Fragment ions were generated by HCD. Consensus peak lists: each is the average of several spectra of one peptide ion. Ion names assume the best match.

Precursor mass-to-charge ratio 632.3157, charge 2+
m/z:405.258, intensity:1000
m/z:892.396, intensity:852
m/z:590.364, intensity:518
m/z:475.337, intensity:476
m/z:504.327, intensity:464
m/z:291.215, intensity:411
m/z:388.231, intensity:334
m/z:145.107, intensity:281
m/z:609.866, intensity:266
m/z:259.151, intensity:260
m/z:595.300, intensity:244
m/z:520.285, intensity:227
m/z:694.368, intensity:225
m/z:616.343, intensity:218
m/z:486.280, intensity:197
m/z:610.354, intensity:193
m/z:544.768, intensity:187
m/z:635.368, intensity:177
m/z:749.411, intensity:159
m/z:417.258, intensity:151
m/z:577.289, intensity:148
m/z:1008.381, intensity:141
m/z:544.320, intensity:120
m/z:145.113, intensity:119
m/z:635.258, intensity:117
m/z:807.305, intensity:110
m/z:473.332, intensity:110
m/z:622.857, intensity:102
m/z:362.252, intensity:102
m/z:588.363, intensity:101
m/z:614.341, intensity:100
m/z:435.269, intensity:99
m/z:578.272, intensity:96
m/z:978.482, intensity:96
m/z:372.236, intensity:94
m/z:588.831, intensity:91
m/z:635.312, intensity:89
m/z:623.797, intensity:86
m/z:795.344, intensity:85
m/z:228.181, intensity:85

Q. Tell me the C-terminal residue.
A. The residue is lysine (K).

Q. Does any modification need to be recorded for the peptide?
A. Yes, it bears an iTRAQ 4-plex tag on the N-terminus, carbamidomethylation on C4 and an iTRAQ 4-plex tag on K8.

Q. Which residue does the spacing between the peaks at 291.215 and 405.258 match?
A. The spacing of 114.043 matches asparagine (N), whose residue mass is 114.043.

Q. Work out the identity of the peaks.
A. y1 +K(itraq4) 291.22, y2 +N 405.26, y3 +D 520.29, y4 +D 635.31, y5 +C(cam) 795.34, y6 +P 892.40, b1 +(itraq4)-N 259.15, b2 +I 372.24, y2-NH3 388.23, precursor-NH3 2+ 623.80, tag ion 145.11

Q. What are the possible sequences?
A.
1. (itraq4)-NIPC(cam)DDNK(itraq4), 0.99

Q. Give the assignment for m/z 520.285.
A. The identity of the m/z 520.285 peak is y3: the last 3 residues (DNK), charge 1+.

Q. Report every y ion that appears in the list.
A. y1, y2, y3, y4, y5 and y6.

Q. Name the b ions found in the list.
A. b1 and b2.